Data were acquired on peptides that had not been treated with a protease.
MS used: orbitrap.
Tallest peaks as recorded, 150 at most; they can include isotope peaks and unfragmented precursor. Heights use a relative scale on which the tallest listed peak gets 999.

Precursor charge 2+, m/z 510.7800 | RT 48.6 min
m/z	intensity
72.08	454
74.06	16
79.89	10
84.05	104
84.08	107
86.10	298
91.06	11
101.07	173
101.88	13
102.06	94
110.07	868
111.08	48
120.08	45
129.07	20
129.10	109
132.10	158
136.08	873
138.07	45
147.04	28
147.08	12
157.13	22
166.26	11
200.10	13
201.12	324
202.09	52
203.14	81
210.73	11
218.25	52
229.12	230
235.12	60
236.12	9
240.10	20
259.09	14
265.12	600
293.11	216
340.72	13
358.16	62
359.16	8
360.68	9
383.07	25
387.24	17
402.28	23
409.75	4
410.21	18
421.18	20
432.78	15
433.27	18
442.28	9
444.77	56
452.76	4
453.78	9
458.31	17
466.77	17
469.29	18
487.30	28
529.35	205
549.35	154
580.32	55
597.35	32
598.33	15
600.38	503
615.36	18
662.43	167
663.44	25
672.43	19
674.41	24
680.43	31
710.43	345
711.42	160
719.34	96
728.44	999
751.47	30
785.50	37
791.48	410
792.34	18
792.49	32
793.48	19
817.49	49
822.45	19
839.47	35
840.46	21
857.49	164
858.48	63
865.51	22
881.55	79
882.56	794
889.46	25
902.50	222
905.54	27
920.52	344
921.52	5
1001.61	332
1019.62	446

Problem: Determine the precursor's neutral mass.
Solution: Mass (neutral) 1019.545 Da, computed as (m/z − 1.00728) × 2.

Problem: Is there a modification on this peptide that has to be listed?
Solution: No modifications to list.

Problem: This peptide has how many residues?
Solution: Residues: 9.

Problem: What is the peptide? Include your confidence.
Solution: YEQAARVAI (confidence 0.99)

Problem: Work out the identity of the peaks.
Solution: y7 at 728.44, imm Y at 136.08, a2 at 265.12, y6 at 600.38, imm V at 72.08, imm L/I at 86.10, b2 at 293.11, y5 at 529.35, imm Q at 101.07, y8 at 857.49, y7-NH3 at 711.42, y1 at 132.10, imm E-H2O at 84.05, b6 at 719.34, imm E at 102.06, y2 at 203.14, y8-H2O at 839.47, b8 at 889.46, y8-NH3 at 840.46, b3 at 421.18, y4 at 458.31, internal QA at 200.10

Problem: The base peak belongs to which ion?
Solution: The m/z 728.44 peak is y7, meaning the last 7 residues (QAARVAI), charge 1+.

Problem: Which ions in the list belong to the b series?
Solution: b2, b3, b6 and b8.

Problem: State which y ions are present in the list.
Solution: y1, y2, y4, y5, y6, y7 and y8.

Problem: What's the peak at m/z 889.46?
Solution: The peak at m/z 889.46 is the ion b8, which here means the first 8 residues (YEQAARVA), charge 1+.